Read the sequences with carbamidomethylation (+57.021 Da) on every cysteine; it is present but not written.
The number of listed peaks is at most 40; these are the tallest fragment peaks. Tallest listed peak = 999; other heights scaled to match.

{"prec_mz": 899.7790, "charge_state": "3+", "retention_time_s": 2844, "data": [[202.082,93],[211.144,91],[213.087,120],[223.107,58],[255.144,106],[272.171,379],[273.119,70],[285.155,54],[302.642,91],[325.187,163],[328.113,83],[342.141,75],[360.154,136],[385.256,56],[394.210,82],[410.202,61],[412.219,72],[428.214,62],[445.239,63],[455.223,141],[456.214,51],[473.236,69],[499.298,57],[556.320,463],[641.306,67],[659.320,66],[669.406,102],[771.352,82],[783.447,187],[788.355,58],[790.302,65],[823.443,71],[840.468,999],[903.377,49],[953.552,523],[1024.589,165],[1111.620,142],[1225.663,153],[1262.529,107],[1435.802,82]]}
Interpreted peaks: 840.47 is y8, 953.55 is y9, 556.32 is y5, 272.17 is y2, 783.45 is y7, 1024.59 is y10, 325.19 is internal PLN, 1225.66 is y12, 1111.62 is y11, 455.22 is b5-H2O, 360.15 is b4, 213.09 is internal DP, 1262.53 is b11, 255.14 is y2-NH3, 669.41 is y6, 202.08 is internal NS, 211.14 is internal PL, 328.11 is internal DPD, 1435.80 is y14, 342.14 is b4-H2O, 412.22 is internal PLNS, 823.44 is y8-NH3, 273.12 is b3, 473.24 is b5, 641.31 is b6-H2O, 659.32 is b6, 445.24 is a5, 788.36 is b7, 499.30 is y4, 385.26 is y3, 285.16 is internal IGN, 903.38 is b8
Likeliest peptide: GTNSLWEDPDFPLNSAIGNIGNLPR
How sure: almost certain
PTMs: none; Elemental formula: C119H181N33O39; Monoisotopic mass: 2696.3194 Da; Mass error: -1.6 ppm; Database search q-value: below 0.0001; Taxon: Echinococcus multilocularis; Neutral mass: 2696.315 Da

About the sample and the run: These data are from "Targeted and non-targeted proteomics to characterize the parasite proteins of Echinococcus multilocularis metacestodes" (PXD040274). The origin of the sample is Echinococcus multilocularis. Conditions of this sample: material: metacestode vesicle tissue; method: nanoLC C18, Q Exactive, data-dependent label-free. The protein sample was treated with trypsin for digestion. The experiment used HCD for fragmentation.